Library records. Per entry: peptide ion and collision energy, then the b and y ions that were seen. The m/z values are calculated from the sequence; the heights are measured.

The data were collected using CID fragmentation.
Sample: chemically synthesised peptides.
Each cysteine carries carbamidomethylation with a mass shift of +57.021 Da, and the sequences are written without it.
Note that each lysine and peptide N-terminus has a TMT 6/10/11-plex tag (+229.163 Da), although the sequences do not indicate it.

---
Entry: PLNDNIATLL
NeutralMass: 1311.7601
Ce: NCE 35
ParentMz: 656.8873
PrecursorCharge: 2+
Mz: [245.186,896.504,967.541,1068.589]
i: [50,75,75,100]
label: ["y2","b6","b7","b8"]

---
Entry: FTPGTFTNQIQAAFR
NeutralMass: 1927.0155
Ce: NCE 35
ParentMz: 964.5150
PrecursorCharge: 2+
Mz: [322.187,377.239,393.224,464.262,478.286,575.339,592.320,632.361,648.838,705.404,725.875,733.408,776.399,833.463,880.477,947.506,981.524,1048.553,1095.567,1195.622,1223.626,1296.670,1336.710,1353.691,1450.744,1464.768,1535.806,1551.791,1606.843,1753.911]
i: [2,21,2,4,34,3,7,3,1,8,4,9,8,7,6,12,2,9,5,13,6,5,9,7,100,5,5,26,5,9]
label: ["y2","b1","y3","y4","b2","b3","y5","b4","y11++","y6","y13++","b5","y14++","y7","b6","y8","b7","y9","b8","y10","b9","y11","b10","y12","y13","b11","b12","y14","b13","b14"]

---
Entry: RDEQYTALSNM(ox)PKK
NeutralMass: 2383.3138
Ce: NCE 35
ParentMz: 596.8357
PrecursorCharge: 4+
Mz: [251.153,315.674,376.276,379.703,415.797,461.235,511.759,546.336,547.277,585.667,603.819,646.394,647.335,681.913,704.357,732.436,733.534,777.875,813.968,830.586,877.997,942.519]
i: [29,43,29,14,100,29,14,14,71,29,29,29,43,29,43,43,14,29,14,14,29,14]
label: ["b2++","b3++","y1","b4++","y3++","b5++","b6++","y5++","b7++","y11+++","b8++","y7++","b9++","y8++","b10++","y9++","y2","b11++","y10++","y3","y11++","y12++"]

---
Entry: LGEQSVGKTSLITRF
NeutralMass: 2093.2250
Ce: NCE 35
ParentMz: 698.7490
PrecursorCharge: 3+
Mz: [343.254,400.276,529.318,536.319,597.874,626.385,629.382,657.377,675.919,679.906,719.435,723.422,736.435,744.409,779.964,783.464,836.506,837.483,843.477,847.986,876.496,887.030,900.499,1251.762]
i: [11,5,32,5,11,26,42,21,32,21,16,37,11,21,68,68,58,21,11,11,100,21,5,11]
label: ["b1","b2","b3","y4","y8++","y9++","b8++","b4","y10++","b9++","y11++","b10++","y6","b5","b11++","y12++","b12++","y7","b6","y13++","y14++","b13++","b7","y9"]

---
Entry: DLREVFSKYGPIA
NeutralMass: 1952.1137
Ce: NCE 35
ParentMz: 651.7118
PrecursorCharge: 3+
Mz: [300.192,307.695,345.197,357.213,372.216,421.750,458.281,495.285,520.277,538.801,614.382,717.429,748.427,798.961,804.969,827.472,842.493,875.998,877.534,964.567,989.562,1111.635,1210.703]
i: [3,3,27,1,5,3,2,2,2,3,2,8,3,5,100,16,1,2,3,4,1,2,2]
label: ["y3","b3++","b1","y4","b4++","b5++","b2","b6++","y5","b7++","b3","b8++","y11++","b9++","y12++","b10++","b5","b11++","y6","y7","b6","y8","y9"]

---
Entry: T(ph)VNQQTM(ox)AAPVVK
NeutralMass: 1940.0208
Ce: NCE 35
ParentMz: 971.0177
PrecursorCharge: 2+
Mz: [376.276,411.184,475.344,510.253,574.413,624.296,671.465,742.502,752.354,813.540,880.413,960.575,981.460,1061.623,1128.496,1189.681,1199.533,1270.570,1317.740,1367.623,1431.783,1466.691,1530.851,1565.760]
i: [26,8,18,3,2,7,100,29,16,20,15,5,2,12,4,14,11,42,6,7,14,14,12,20]
label: ["y1","b1","y2","b2","y3","b3","y4","y5","b4","y6","b5","y7","b6","y8","b7","y9","b8","b9","y10","b10","y11","b11","y12","b12"]

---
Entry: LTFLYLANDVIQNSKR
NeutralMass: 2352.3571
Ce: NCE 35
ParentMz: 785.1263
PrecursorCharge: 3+
Mz: [310.208,343.254,367.230,431.259,444.302,487.801,532.377,537.335,591.370,594.849,619.409,651.870,687.389,704.454,733.452,743.931,825.462,861.510,867.518,882.004,955.539,974.594,980.602,1006.062,1051.639,1073.663,1090.130,1165.682,1188.690,1280.709,1302.733,1373.770,1379.777,1486.854,1492.861,1649.917,1734.963]
i: [3,25,8,3,16,7,5,96,18,8,9,10,34,51,27,21,54,22,42,21,44,20,36,100,16,10,49,9,7,31,10,10,11,4,3,4,2]
label: ["y3++","b1","y4++","y5++","b2","y6++","y2","y7++","b3","y8++","y3","y9++","y10++","b4","y4","y11++","y12++","y5","b5","y13++","y14++","y6","b6","y15++","b7","y7","b15++","b8","y8","b9","y9","y10","b10","y11","b11","y12","b13"]

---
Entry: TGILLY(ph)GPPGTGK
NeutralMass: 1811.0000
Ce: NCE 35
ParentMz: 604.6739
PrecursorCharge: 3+
Mz: [331.218,344.713,376.276,388.239,393.240,421.750,433.297,501.323,534.345,543.265,591.366,614.407,656.349,688.419,712.891,727.492,741.402,785.472,842.493,970.521,1027.543,1124.595]
i: [2,9,64,2,100,32,41,7,47,24,24,16,4,21,2,33,2,4,7,48,94,4]
label: ["b1","y5++","y1","b2","y6++","y7++","y2","b3","y3","y8++","y4","b4","y10++","y5","y11++","b5","y12++","y6","y7","b6","b7","b8"]